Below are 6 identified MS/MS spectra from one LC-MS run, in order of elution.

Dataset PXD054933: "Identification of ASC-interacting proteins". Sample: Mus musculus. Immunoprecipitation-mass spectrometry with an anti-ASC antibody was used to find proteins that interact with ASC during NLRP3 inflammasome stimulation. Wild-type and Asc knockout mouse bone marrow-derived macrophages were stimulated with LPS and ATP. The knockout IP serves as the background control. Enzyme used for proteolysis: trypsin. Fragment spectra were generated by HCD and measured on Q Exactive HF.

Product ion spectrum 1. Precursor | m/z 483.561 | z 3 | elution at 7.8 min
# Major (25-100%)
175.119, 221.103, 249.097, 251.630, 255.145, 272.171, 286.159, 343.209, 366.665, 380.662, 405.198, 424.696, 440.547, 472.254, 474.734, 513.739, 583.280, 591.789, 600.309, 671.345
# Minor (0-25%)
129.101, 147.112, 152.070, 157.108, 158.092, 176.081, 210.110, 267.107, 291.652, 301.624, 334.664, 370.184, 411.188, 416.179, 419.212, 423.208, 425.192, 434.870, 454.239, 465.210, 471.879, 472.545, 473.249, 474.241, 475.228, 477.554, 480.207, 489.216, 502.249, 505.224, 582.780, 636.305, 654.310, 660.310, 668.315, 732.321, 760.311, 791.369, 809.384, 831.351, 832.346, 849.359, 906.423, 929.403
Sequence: EHRPPC[+58.0055]AQEAPR
Estimated confidence: 0.90
Labelled peaks: 175.12 y1; 272.17 y2; 343.21 y3; 472.25 y4; 600.31 y5; 671.35 y6; 832.35 y7; 929.40 y8; 465.21 y8++; 513.74 y9++; 591.79 y10++; 660.31 y11++; 440.55 y11+++; 267.11 b2; 423.21 b3; 849.36 b7; 425.19 b7++; 489.22 b8++; 157.11 y1-H2O; 158.09 y1-NH3; 255.15 y2-NH3; 454.24 y4-H2O; 583.28 y5-NH3; 291.65 y5-H2O++; 654.31 y6-NH3; 505.22 y9-NH3++; 582.78 y10-H2O++; 249.10 b2-H2O; 405.20 b3-H2O; 502.25 b4-H2O; 251.63 b4-H2O++; 760.31 b6-H2O; 380.66 b6-H2O++; 831.35 b7-H2O; 416.18 b7-H2O++; 480.21 b8-H2O++; 477.55 precursor-H2O+++

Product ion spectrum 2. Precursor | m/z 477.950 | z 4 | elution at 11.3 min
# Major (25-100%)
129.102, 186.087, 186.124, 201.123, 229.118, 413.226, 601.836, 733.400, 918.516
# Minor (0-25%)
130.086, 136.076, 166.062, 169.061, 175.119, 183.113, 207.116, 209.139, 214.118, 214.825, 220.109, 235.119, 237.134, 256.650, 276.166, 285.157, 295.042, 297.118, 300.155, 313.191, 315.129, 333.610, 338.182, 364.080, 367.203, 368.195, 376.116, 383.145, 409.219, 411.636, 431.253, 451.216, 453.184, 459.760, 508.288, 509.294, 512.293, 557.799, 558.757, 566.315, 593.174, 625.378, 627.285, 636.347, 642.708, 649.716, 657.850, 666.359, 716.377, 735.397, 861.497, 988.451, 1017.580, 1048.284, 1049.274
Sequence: VHC[+58.0055]C[+58.0055]PHGASC[+58.0055]DLVHTR
Estimated confidence: 0.90
Labelled peaks: 175.12 y1; 276.17 y2; 413.23 y3; 207.12 y3++; 512.29 y4; 256.65 y4++; 625.38 y5; 313.19 y5++; 451.22 y7++; 988.45 y8; 558.76 y10++; 627.29 y11++; 453.18 y15++++; 237.13 b2; 642.71 b11++; 209.14 a2; 338.18 VHT internal; 364.08 SC[+58.0055]D internal

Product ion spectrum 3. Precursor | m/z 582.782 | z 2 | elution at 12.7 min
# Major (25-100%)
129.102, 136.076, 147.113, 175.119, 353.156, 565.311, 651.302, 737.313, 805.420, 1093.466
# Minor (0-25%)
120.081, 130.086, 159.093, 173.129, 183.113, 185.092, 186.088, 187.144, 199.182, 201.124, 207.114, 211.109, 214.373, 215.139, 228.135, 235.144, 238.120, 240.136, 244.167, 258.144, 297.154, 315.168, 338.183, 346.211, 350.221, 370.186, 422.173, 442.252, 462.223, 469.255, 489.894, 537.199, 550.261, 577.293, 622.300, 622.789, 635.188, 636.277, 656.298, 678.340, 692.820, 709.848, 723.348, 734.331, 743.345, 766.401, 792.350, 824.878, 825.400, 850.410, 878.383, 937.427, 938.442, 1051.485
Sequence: INSITVDNC[+58.0055]K
Estimated confidence: 0.90
Labelled peaks: 147.11 y1; 422.17 y3; 537.20 y4; 636.28 y5; 737.31 y6; 850.41 y7; 937.43 y8; 1051.49 y9; 228.14 b2; 315.17 b3; 129.10 y1-H2O; 130.09 y1-NH3; 211.11 b2-NH3; 297.15 b3-H2O

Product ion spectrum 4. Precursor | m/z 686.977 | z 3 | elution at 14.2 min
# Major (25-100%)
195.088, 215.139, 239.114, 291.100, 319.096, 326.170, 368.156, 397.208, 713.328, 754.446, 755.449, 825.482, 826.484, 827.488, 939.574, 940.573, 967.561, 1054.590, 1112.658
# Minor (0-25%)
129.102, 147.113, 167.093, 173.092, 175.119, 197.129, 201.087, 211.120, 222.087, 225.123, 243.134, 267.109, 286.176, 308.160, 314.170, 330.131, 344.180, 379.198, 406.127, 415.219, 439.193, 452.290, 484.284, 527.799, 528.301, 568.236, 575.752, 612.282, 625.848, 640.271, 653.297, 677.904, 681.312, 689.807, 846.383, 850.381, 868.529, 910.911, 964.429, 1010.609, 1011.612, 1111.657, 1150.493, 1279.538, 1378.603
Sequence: THEAEIVEGENHTYC[+58.0055]IR
Estimated confidence: 0.90
Labelled peaks: 175.12 y1; 612.28 y4; 713.33 y5; 850.38 y6; 964.43 y7; 1150.49 y9; 575.75 y9++; 1279.54 y10; 640.27 y10++; 1378.60 y11; 689.81 y11++; 846.38 y14++; 910.91 y15++; 653.30 y16+++; 239.11 b2; 368.16 b3; 439.19 b4; 568.24 b5; 211.12 a2; 314.17 AEI internal; 330.13 EAE internal

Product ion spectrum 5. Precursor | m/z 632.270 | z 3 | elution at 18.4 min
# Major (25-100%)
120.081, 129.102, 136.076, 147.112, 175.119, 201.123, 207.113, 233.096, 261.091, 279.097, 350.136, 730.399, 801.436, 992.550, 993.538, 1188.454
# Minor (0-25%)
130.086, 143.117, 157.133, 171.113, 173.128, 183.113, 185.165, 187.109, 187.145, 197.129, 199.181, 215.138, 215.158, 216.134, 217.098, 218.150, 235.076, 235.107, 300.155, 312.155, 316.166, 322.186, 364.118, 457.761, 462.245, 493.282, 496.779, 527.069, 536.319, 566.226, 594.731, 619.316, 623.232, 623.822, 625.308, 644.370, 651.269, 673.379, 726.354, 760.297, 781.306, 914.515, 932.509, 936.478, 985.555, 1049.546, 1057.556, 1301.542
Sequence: FSVC[+58.0055]VLGDQQHC[+58.0055]DEAK
Estimated confidence: 0.90
Labelled peaks: 147.11 y1; 218.15 y2; 623.23 y5; 760.30 y6; 566.23 y9++; 1188.45 y10; 594.73 y10++; 1301.54 y11; 651.27 y11++; 781.31 y13++; 235.11 b2; 129.10 y1-H2O; 130.09 y1-NH3; 201.12 y2-NH3; 217.10 b2-H2O; 316.17 b3-H2O; 207.11 a2; 120.08 imm F
Probably co-isolated: YDALAGHTLFR/2 at m/z 632.33, with 175.12 y1; 279.10 b2; 322.19 y2; 350.14 b3; 536.32 y4; 673.38 y5; 730.40 y6; 801.44 y7; 914.52 y8; 985.56 y9

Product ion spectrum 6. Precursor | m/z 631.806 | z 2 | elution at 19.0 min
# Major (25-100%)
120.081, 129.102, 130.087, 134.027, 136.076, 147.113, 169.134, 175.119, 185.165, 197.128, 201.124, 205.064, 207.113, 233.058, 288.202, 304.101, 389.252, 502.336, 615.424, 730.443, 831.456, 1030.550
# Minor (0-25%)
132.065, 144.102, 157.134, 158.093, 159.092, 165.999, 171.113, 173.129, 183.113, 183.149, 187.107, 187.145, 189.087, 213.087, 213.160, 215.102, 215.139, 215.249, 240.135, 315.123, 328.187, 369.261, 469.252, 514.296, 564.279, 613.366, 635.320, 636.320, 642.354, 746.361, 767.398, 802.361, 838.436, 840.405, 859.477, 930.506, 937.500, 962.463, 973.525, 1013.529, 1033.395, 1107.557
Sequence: C[+58.0055]AGNEDIITLR
Estimated confidence: 0.90
Labelled peaks: 175.12 y1; 288.20 y2; 389.25 y3; 502.34 y4; 615.42 y5; 730.44 y6; 859.48 y7; 973.53 y8; 1030.55 y9; 233.06 b2; 158.09 y1-NH3; 1013.53 y9-NH3; 134.03 a1; 205.06 a2